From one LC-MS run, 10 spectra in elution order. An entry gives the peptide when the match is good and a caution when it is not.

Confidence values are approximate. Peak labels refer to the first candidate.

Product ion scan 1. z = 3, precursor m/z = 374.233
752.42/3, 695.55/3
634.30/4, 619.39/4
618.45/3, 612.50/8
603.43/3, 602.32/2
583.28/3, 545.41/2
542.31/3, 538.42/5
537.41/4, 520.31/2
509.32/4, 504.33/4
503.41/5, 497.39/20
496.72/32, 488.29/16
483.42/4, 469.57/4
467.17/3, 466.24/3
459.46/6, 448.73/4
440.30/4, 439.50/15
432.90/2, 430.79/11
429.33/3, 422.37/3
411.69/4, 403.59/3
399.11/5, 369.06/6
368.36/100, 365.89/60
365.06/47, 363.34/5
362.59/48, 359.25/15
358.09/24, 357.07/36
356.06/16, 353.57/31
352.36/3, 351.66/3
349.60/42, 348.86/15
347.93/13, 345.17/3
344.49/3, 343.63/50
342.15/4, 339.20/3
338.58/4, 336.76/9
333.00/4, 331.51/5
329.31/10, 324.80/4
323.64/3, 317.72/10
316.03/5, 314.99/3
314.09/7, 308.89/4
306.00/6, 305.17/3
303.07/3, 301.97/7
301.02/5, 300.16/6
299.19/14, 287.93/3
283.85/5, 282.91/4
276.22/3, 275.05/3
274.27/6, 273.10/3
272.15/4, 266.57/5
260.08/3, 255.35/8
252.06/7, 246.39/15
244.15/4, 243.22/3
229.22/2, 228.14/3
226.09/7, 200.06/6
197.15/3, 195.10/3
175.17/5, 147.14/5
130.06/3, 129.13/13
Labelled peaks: none made
Suggested sequence: unidentified

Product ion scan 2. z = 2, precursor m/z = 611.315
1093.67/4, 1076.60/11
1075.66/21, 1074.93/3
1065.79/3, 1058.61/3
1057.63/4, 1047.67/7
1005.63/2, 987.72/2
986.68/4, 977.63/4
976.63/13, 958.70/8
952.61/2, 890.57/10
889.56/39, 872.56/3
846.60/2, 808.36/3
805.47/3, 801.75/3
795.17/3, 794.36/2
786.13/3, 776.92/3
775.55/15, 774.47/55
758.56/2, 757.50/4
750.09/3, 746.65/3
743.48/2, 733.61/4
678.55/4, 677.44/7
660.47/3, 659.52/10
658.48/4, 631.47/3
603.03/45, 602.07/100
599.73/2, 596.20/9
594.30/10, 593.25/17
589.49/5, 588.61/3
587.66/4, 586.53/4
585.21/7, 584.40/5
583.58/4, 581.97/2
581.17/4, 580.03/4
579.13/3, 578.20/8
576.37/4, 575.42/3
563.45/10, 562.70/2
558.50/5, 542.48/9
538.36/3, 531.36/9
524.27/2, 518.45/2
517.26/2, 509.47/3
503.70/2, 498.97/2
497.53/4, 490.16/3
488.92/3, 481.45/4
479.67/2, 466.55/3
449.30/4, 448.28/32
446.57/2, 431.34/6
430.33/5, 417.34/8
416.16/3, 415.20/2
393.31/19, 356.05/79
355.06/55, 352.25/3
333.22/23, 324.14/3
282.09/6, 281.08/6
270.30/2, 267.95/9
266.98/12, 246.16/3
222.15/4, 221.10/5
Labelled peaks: 246.16: y2+, 333.22: y3+, 448.28: y4+, 563.45: y5+, 805.47: y7+, 952.61: y8+, 270.30: b2+, 417.34: b3+, 531.36: b4+, 659.52: b5+, 774.47: b6+, 889.56: b7+, 976.63: b8+, 1075.66: b9+, 430.33: y4-H2O+, 431.34: y4-NH3+, 757.50: b6-NH3+, 872.56: b7-NH3+, 1057.63: b9-H2O+, 602.07: precursor-H2O++, 449.30: y4+ isotope, 660.47: b5+ isotope, 775.55: b6+ isotope, 890.57: b7+ isotope, 977.63: b8+ isotope, 1076.60: b9+ isotope
Suggested sequence: RLFNQN(deam)DSVK
Reliability: secure, 98%
Other candidates: -
Mods: deamidation on N6
Explained intensity: 45%
Backbone bonds with an ion: 8 of 9

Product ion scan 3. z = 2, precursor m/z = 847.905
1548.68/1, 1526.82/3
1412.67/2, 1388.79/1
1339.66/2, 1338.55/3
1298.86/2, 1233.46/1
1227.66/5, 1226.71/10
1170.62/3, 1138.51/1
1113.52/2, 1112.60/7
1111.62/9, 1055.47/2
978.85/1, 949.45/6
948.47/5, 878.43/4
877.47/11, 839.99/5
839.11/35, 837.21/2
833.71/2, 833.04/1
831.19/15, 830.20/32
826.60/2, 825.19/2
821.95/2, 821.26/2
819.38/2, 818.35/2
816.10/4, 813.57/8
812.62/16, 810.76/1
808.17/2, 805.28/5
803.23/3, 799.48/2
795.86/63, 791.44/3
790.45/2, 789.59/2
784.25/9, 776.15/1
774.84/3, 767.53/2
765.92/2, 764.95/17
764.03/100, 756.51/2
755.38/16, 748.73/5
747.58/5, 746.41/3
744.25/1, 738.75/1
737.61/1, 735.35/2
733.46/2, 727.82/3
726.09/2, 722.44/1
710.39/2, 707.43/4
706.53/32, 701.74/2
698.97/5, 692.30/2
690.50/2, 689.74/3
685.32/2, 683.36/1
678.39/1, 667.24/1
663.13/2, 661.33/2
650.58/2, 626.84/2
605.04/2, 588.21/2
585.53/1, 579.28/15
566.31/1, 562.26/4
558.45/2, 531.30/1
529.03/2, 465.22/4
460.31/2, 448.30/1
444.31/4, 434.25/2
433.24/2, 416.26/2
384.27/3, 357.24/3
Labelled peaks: 357.24: y3+, 444.31: y4+, 558.45: y5+, 877.47: y8+, 948.47: y9+, 1111.62: y10+, 1226.71: y11+, 706.53: y13++, 1526.82: y14+, 764.03: y14++, 812.62: y15++, 747.58: b7+, 1338.55: b13+, 839.11: precursor-H2O++, 878.43: y8+ isotope, 1112.60: y10+ isotope, 1227.66: y11+ isotope, 1339.66: b13+ isotope
Suggested sequence: APN(deam)GKDYASTMNSPLK
Reliability: favoured, 65%
Other candidates: APNGKDYASTMN(deam)SPLK - outside chance, 5%

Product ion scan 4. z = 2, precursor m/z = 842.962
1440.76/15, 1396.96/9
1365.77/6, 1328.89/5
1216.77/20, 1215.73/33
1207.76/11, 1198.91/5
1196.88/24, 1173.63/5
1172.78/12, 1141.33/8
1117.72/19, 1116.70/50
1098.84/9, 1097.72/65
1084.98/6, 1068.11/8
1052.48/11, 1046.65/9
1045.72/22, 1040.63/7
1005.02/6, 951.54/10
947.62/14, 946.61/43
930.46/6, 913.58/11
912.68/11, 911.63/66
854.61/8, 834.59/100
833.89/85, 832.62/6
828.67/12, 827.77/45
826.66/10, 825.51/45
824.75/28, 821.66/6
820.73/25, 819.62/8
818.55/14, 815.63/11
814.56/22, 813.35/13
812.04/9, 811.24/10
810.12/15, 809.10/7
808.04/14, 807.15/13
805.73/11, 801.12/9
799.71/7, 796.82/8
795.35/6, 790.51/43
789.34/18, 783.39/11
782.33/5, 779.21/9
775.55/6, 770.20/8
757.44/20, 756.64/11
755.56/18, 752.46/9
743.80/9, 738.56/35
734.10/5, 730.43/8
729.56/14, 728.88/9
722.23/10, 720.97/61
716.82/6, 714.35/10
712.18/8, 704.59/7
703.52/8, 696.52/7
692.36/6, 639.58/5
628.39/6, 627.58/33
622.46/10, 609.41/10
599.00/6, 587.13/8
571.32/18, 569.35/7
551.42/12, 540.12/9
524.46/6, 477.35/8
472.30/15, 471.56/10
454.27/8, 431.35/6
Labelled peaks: 431.35: y3+, 627.58: y5+, 755.56: y6+, 854.61: y7+, 911.63: y8+, 1097.72: y9+, 1196.88: y10+, 599.00: y10++, 1396.96: y12+, 779.21: y13++, 930.46: b8+, 609.41: y5-H2O+, 738.56: y6-NH3+, 472.30: b4-NH3+, 571.32: b5-NH3+, 757.44: b6-NH3+, 813.35: b7-H2O+, 913.58: b8-NH3+, 1040.63: b9-H2O+, 833.89: precursor-H2O++, 628.39: y5+ isotope, 756.64: y6+ isotope, 912.68: y8+ isotope, 1098.84: y9+ isotope
Suggested sequence: QC(cam)SIVWGVQPVVK(cam)K
Reliability: favoured, 70%
Other candidates: -

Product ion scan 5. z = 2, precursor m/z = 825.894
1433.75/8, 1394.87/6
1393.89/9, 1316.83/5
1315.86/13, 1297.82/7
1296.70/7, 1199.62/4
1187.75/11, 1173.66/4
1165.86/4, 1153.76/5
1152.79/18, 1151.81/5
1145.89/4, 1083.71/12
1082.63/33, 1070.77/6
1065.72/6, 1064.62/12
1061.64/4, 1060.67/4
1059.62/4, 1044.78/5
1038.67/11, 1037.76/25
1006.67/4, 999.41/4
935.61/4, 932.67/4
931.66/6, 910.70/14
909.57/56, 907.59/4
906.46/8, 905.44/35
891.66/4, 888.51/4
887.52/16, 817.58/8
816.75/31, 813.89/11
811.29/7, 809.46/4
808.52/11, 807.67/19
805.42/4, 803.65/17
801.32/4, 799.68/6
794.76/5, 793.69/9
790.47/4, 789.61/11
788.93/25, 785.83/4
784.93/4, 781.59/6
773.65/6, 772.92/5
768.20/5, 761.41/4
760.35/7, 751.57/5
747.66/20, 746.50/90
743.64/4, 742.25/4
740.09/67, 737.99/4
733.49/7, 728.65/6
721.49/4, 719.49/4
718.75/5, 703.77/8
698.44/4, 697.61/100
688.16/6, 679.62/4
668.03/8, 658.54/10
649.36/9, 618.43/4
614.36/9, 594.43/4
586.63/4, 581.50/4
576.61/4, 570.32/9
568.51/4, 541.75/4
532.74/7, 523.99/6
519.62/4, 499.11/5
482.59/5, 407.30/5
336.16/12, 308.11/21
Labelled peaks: 649.36: y6+, 746.50: y7+, 909.57: y8+, 1037.76: y9+, 1152.79: y10+, 1315.86: y11+, 658.54: y11++, 740.09: y12++, 336.16: b2+, 614.36: b4+, 905.44: b6+, 1059.62: b8+, 1187.75: b9+, 1433.75: b11+, 887.52: b6-H2O+, 308.11: a2+, 816.75: precursor-H2O++, 747.66: y7+ isotope, 906.46: b6+ isotope, 910.70: y8+ isotope, 1038.67: y9+ isotope, 1153.76: y10+ isotope, 1316.83: y11+ isotope
Suggested sequence: (cam)-DYYDKYPGQFVAK
Reliability: uncertain, 45%
Other candidates: D(cam)YYDKYPGQFVAK - outside chance, 25%

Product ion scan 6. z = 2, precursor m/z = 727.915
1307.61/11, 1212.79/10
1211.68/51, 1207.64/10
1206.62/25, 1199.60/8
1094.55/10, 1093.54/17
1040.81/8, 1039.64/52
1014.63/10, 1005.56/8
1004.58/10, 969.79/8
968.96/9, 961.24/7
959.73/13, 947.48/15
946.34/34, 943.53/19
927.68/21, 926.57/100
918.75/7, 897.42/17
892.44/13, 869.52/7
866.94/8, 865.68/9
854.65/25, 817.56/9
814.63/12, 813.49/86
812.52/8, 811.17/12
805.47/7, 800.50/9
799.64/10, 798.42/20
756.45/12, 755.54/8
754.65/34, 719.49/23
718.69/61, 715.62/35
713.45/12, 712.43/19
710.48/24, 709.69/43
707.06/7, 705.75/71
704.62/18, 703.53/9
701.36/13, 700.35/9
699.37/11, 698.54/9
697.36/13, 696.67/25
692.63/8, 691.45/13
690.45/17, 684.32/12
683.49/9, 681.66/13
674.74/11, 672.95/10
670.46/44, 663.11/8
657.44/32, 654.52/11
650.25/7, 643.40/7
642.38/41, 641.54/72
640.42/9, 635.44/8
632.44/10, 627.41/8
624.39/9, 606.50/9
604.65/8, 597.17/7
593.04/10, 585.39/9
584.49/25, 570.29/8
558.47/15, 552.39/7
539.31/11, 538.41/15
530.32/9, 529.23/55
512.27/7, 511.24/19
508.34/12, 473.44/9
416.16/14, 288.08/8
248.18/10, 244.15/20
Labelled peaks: 244.15: y2+, 558.47: y5+, 657.44: y6+, 756.45: y7+, 813.49: y8+, 926.57: y9+, 1039.64: y10+, 584.49: y11++, 670.46: y13++, 288.08: b3+, 416.16: b4+, 529.23: b5+, 699.37: b7+, 798.42: b8+, 897.42: b9+, 1211.68: b12+, 511.24: b5-H2O+, 624.39: b6-H2O+, 869.52: a9+, 718.69: precursor-H2O++, 530.32: b5+ isotope, 814.63: y8+ isotope, 927.68: y9+ isotope, 1040.81: y10+ isotope, 1212.79: b12+ isotope
Suggested sequence: N(deam)GDKIIGVVSNIPK
Reliability: secure, 98%
Other candidates: -
Mods: deamidation on N1
Explained intensity: 39%
Backbone bonds with an ion: 9 of 13

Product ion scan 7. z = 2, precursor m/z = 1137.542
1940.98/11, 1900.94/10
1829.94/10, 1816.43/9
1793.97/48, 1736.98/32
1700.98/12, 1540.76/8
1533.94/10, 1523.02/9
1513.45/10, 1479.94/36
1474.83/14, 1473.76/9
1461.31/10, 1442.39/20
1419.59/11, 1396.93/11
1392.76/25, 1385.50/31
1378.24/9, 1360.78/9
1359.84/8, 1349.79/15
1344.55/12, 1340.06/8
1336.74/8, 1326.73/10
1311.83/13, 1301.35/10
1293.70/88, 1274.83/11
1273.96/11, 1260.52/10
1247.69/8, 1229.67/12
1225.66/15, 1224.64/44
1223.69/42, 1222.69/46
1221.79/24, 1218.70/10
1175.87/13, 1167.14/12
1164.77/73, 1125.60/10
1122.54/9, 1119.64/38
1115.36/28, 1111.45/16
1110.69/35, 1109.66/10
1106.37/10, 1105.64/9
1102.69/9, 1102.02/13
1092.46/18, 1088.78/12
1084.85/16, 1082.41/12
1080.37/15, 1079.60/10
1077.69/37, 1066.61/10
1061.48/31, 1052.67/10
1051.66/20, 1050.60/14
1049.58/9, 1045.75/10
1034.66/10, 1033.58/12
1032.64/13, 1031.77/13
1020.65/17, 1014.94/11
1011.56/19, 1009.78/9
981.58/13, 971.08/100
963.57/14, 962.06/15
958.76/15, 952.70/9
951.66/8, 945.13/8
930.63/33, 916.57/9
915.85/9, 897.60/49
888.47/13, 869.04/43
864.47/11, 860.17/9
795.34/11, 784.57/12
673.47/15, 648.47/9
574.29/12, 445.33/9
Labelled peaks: none made
Suggested sequence: unknown

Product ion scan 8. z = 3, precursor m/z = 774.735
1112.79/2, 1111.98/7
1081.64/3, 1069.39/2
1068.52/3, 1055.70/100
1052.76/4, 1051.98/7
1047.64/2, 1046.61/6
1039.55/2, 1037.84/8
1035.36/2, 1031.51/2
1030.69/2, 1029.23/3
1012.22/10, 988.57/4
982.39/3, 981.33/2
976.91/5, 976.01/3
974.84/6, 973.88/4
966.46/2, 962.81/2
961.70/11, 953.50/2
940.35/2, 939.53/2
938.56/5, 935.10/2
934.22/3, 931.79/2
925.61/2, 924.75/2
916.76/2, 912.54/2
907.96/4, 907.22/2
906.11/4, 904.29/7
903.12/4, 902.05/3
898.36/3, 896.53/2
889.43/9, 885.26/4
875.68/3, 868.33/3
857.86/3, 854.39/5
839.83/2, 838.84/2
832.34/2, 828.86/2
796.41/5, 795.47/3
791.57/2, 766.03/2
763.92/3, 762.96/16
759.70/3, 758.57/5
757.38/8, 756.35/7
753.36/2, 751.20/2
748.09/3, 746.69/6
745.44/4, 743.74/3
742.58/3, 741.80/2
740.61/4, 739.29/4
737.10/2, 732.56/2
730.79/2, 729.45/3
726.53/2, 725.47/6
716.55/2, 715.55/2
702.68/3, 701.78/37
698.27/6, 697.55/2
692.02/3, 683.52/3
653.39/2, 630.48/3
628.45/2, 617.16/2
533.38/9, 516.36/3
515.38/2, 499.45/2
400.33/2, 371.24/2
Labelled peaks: 796.41: y6+, 961.70: y16++, 1012.22: y17++, 1055.70: y18++, 516.36: b5+, 889.43: a9+
Suggested sequence: VLSTDVTNSHDIN(deam)ELYLFLK
Reliability: uncertain, 60%
Other candidates: VLSTDVTN(deam)SHDINELYLFLK - outside chance, 25%

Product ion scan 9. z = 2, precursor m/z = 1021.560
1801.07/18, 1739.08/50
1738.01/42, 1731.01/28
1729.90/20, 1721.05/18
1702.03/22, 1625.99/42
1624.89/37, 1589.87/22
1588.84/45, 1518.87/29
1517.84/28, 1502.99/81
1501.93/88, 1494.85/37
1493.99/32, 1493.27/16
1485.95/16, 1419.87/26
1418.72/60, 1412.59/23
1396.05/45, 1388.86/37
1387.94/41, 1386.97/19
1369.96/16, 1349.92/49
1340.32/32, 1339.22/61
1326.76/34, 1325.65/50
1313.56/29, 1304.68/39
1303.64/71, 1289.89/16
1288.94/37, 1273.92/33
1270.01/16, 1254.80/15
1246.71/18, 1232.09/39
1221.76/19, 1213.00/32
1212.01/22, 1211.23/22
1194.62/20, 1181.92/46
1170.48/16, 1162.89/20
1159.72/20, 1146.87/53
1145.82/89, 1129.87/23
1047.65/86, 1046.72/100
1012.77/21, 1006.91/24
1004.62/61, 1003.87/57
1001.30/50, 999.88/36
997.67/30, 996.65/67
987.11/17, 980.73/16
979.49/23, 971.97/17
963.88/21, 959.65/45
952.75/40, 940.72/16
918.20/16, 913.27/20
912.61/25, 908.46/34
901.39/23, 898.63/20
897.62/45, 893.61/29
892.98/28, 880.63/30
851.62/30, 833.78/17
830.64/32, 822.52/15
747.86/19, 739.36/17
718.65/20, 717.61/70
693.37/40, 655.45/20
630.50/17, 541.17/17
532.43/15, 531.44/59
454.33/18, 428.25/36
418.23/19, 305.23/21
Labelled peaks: 305.23: y3+, 418.23: y4+, 531.44: y5+, 630.50: y6+, 717.61: y7+, 830.64: y8+, 959.65: y9+, 1046.72: y10+, 1145.82: y11+, 1273.92: y12+, 1387.94: y13+, 1501.93: y14+, 1729.90: y16+, 1801.07: y17+, 901.39: y17++, 428.25: b4+, 655.45: b6+, 897.62: b8+, 996.65: b9+, 1325.65: b12+, 1624.89: b15+, 1738.01: b16+, 880.63: b8-NH3+, 979.49: b9-NH3+, 1194.62: b11-H2O+, 1721.05: b16-NH3+, 1012.77: precursor-H2O++, 532.43: y5+ isotope, 718.65: y7+ isotope, 898.63: b8+ isotope, 997.67: b9+ isotope, 1146.87: y11+ isotope, 1326.76: b12+ isotope, 1388.86: y13+ isotope, 1502.99: y14+ isotope, 1625.99: b15+ isotope, 1739.08: b16+ isotope
Suggested sequence: (cam)-AIADINNQVSELSVLIASK
Reliability: favoured, 70%
Other candidates: -

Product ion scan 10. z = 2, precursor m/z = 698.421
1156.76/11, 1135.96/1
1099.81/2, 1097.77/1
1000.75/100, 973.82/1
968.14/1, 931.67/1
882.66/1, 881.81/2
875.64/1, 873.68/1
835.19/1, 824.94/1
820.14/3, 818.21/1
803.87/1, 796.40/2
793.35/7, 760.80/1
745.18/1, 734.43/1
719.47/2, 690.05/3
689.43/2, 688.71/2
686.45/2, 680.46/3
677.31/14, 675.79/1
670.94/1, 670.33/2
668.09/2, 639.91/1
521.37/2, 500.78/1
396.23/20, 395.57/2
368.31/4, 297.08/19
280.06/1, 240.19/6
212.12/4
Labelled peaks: 521.37: y4+, 1000.75: y9+, 1156.76: y11+, 240.19: b2+, 297.08: b3+, 396.23: b4+, 677.31: b7+, 212.12: a2+, 368.31: a4+
Suggested sequence: (+26)-NVGVPALVVFLNK
Reliability: probable, 90%
Other candidates: -
Mods: an acetaldehyde adduct on the N-terminus
Explained intensity: 75%
Backbone bonds with an ion: 5 of 12

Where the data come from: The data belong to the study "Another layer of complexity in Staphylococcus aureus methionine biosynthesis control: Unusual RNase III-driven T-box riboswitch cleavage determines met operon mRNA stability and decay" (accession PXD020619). Sample species: Staphylococcus aureus subsp. aureus str. Newman. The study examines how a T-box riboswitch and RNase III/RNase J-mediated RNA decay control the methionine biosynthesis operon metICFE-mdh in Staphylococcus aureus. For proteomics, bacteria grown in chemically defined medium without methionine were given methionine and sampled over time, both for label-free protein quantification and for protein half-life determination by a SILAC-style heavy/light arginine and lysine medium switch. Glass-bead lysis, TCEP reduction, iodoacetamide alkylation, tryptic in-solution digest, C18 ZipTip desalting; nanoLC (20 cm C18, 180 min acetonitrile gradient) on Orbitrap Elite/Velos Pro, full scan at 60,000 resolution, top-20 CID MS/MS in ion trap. The sample: strain: Newman; material: cells; medium: chemically defined medium without methionine; treatment: methionine addition after methionine deprivation; dose: 10 mM methionine; time: 240 min after methionine addition; method: Orbitrap Elite, label-free. Protease: trypsin. MS2 fragmentation method: CID. Fragment m/z values are accurate only to about 0.5.